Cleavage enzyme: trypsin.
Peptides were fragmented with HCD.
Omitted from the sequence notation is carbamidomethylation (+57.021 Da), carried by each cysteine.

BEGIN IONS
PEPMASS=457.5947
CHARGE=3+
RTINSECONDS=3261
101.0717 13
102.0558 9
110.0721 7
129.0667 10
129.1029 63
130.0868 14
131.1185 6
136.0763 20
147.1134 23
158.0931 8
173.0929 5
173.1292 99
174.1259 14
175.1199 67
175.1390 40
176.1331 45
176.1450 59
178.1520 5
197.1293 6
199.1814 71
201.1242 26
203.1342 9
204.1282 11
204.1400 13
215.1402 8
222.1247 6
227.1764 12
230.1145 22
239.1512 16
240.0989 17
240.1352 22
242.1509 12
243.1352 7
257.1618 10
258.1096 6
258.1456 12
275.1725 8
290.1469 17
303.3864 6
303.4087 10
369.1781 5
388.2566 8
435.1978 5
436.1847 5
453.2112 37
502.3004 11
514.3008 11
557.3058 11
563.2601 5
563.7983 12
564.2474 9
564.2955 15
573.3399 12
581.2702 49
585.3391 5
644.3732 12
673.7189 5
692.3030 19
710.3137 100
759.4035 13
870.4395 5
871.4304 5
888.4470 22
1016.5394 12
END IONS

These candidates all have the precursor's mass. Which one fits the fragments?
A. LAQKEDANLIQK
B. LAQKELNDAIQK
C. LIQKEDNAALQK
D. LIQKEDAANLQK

D = LIQKEDAANLQK.

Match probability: 99%
Matched peaks: {"101.0717": "imm(Q)", "102.0558": "imm(E)", "129.1029": "y1-H2O", "130.0868": "y1-NH3", "147.1134": "y1", "199.1814": "a2", "227.1764": "b2", "257.1618": "y2-H2O", "258.1096": "internal DAA", "258.1456": "y2-NH3", "275.1725": "y2", "388.2566": "y3", "502.3004": "y4", "563.7983": "y10-H2O 2+", "564.2955": "y10-NH3 2+", "573.3399": "y5", "644.3732": "y6", "759.4035": "y7", "870.4395": "y8-H2O", "888.4470": "y8", "1016.5394": "y9"}